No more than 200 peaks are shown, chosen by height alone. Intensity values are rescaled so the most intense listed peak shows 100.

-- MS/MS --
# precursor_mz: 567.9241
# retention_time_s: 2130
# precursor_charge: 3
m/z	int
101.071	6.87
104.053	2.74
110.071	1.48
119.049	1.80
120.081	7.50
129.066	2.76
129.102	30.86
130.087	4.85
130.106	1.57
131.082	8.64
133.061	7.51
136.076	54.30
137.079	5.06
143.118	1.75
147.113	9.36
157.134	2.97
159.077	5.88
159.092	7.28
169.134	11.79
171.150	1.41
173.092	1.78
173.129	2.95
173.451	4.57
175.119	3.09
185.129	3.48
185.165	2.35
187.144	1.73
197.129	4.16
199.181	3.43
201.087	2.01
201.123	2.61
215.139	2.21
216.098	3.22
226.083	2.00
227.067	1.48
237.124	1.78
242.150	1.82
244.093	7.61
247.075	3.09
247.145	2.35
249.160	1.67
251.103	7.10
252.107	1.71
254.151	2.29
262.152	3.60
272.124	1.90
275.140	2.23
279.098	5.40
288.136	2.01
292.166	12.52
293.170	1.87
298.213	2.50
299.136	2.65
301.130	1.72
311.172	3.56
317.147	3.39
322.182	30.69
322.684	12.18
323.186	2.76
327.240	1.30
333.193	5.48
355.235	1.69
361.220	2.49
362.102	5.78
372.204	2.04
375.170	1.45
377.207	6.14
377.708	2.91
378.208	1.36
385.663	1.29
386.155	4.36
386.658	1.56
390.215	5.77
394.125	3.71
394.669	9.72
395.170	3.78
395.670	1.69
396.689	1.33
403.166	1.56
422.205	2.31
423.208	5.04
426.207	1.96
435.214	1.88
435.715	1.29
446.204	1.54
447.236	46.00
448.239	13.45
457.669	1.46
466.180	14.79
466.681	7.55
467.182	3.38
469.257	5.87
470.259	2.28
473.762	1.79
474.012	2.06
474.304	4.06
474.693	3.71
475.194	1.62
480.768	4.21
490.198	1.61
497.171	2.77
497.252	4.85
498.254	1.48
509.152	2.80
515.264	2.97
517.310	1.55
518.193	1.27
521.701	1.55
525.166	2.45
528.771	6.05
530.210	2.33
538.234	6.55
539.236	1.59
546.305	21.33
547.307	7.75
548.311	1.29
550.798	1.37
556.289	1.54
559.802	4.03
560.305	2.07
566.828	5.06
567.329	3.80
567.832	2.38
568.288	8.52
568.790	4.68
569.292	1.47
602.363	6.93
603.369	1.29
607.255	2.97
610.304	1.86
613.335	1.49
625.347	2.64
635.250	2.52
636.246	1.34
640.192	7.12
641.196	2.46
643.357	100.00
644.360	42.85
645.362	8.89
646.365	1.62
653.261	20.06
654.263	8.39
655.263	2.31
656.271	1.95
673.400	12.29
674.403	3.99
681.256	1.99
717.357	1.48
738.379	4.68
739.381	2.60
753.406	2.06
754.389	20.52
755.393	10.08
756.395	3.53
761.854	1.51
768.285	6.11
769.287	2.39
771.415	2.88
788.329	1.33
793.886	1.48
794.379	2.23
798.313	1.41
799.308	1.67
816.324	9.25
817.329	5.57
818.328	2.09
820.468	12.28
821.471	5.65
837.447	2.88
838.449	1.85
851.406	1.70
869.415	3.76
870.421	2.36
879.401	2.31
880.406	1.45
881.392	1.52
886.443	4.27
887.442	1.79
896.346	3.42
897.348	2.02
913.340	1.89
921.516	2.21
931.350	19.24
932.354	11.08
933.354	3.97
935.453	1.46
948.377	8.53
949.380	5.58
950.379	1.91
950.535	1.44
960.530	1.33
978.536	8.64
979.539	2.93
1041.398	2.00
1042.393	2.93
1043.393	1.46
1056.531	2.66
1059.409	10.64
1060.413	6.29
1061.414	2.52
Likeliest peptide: YKMDDYDQPVGGWK
Posterior probability: 0.99
Modifications: none; Formula: C77H108N18O24S; Mass error: +0.0 ppm; Share of listed intensity explained: 67%; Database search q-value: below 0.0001; Measured neutral mass: 1700.750 Da; Residues the ladder does not order: Y1-K2
Identified fragments: [(101.071, "Imm-Q"), (104.053, "Imm-M"), (129.102, "y1-H2O"), (130.087, "y1-NH3"), (130.106, "y1-H2O isotope"), (136.076, "Imm-Y"), (137.079, "Imm-Y isotope"), (147.113, "y1"), (159.092, "Imm-W"), (169.134, "PV-CO internal"), (197.129, "PV internal"), (216.098, "DQ-CO internal"), (244.093, "DQ internal"), (247.075, "MD internal"), (251.103, "DY-CO internal"), (252.107, "DY-CO internal isotope"), (254.151, "PVG internal"), (275.140, "b2-NH3"), (279.098, "DY internal"), (292.166, "b2"), (293.170, "b2 isotope"), (301.130, "GGW internal"), (311.172, "PVGG internal"), (322.182, "y6 2+"), (322.684, "y6 2+ isotope"), (323.186, "y6 2+ 2nd isotope"), (333.193, "y2"), (362.102, "MDD internal"), (372.204, "y3-H2O"), (375.170, "KMD internal"), (390.215, "y3"), (394.125, "DDY internal"), (423.208, "b3"), (435.214, "y8-NH3 2+"), (435.715, "y8-NH3 2+ isotope"), (447.236, "y4"), (448.239, "y4 isotope"), (457.669, "b7-NH3 2+"), (466.180, "b7 2+"), (466.681, "b7 2+ isotope"), (467.182, "b7 2+ 2nd isotope"), (490.198, "KMDD internal"), (497.252, "PVGGW internal"), (498.254, "PVGGW internal isotope"), (509.152, "DDYD internal"), (521.701, "b8-NH3 2+"), (525.166, "MDDY internal"), (530.210, "b8 2+"), (538.234, "b4"), (539.236, "b4 isotope"), (546.305, "y5"), (547.307, "y5 isotope"), (548.311, "y5 2nd isotope"), (635.250, "b5-H2O"), (643.357, "y6"), (644.360, "y6 isotope"), (645.362, "y6 2nd isotope"), (646.365, "y6 3rd isotope"), (653.261, "b5"), (654.263, "b5 isotope"), (655.263, "b5 2nd isotope"), (656.271, "b5 3rd isotope"), (754.389, "y7-NH3"), (755.393, "y7-NH3 isotope"), (756.395, "y7-NH3 2nd isotope"), (771.415, "y7"), (788.329, "a6"), (798.313, "b6-H2O"), (816.324, "b6"), (817.329, "b6 isotope"), (818.328, "b6 2nd isotope"), (869.415, "y8-NH3"), (870.421, "y8-NH3 isotope"), (886.443, "y8"), (887.442, "y8 isotope"), (913.340, "b7-H2O"), (931.350, "b7"), (932.354, "b7 isotope"), (933.354, "b7 2nd isotope"), (1041.398, "b8-H2O"), (1042.393, "b8-NH3"), (1043.393, "b8-NH3 isotope"), (1059.409, "b8"), (1060.413, "b8 isotope"), (1061.414, "b8 2nd isotope")]

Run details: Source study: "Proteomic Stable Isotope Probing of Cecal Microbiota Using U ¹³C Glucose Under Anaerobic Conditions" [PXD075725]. Experimental condition: organism: mouse cecal microbiota; treatment: 100% U-13C glucose labelling; medium: deoxygenated M9 medium with 0.3 g/L sodium thioglycolate; setting: anaerobic incubation. Proteins were cut into peptides with trypsin. MS instrument: Orbitrap Fusion Lumos | fragmentation: HCD.